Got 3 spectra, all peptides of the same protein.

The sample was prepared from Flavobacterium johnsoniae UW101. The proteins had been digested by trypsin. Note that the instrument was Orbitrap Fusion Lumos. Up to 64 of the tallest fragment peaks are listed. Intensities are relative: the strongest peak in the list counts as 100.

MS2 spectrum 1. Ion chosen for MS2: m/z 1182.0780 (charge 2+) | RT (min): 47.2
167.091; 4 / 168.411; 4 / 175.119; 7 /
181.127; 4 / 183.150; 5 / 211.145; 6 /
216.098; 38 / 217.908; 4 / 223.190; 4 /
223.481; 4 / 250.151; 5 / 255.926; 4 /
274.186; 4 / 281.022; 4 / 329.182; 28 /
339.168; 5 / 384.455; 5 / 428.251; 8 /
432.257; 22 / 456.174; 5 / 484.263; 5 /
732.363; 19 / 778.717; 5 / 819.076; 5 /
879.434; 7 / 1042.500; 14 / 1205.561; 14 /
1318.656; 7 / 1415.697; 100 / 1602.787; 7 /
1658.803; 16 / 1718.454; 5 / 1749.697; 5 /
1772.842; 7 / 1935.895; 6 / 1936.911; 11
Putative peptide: SQLVYNGWPLYYFGQDASVR
ID confidence: 99%
Assigned peaks:
m/z 175.119: y1
m/z 183.150: internal PL-CO
m/z 211.145: internal PL
m/z 216.098: b2
m/z 274.186: y2
m/z 329.182: b3
m/z 428.251: b4
m/z 432.257: y4
m/z 732.363: y7
m/z 879.434: y8
m/z 1042.500: y9
m/z 1205.561: y10
m/z 1318.656: y11
m/z 1415.697: y12
m/z 1658.803: y14
m/z 1772.842: y15
m/z 1935.895: y16
m/z 1936.911: y16 iso1

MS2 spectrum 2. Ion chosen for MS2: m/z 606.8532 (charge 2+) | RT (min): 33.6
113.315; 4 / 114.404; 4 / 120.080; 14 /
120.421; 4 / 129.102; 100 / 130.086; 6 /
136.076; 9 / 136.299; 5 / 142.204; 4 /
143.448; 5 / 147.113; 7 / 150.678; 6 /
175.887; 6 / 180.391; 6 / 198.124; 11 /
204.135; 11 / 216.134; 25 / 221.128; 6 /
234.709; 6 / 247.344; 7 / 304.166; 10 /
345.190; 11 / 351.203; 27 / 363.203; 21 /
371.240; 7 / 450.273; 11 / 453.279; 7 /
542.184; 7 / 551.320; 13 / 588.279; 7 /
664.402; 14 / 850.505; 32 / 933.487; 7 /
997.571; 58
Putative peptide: SKFSVITVFGK
ID confidence: 99%
Assigned peaks:
m/z 120.080: imm(F)
m/z 129.102: y1-H2O
m/z 130.086: y1-NH3
m/z 147.113: y1
m/z 198.124: b2-H2O
m/z 204.135: y2
m/z 216.134: b2
m/z 304.166: internal VFG
m/z 345.190: b3-H2O
m/z 351.203: y3
m/z 363.203: b3
m/z 450.273: y4
m/z 551.320: y5
m/z 664.402: y6
m/z 850.505: y8
m/z 997.571: y9

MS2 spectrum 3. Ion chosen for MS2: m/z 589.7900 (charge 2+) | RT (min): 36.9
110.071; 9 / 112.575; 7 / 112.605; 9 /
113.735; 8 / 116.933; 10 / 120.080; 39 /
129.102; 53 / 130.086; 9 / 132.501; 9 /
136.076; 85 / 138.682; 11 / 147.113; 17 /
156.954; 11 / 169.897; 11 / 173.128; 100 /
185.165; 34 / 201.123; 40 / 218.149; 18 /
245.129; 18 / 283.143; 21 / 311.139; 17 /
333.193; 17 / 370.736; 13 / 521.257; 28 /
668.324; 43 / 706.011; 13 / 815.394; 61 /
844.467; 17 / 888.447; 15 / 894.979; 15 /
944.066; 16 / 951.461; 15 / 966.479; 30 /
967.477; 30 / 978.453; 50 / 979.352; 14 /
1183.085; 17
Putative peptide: SLYFFSTDAK
ID confidence: 99%
Assigned peaks:
m/z 120.080: imm(F)
m/z 129.102: y1-H2O
m/z 130.086: y1-NH3
m/z 136.076: imm(Y)
m/z 147.113: y1
m/z 173.128: a2
m/z 201.123: b2
m/z 218.149: y2
m/z 283.143: internal YF-CO
m/z 311.139: internal YF
m/z 521.257: y5
m/z 668.324: y6
m/z 815.394: y7
m/z 978.453: y8

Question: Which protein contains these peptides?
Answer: Lipoprotein with Yx(FWY)xxD motif (Fjoh_0163, A5FNL6).

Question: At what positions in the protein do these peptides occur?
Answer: SLYFFSTDAK (61-70), SKFSVITVFGK (245-255), SQLVYNGWPLYYFGQDASVR (256-275).

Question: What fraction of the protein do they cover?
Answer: 41 of 300 residues; coverage 14%.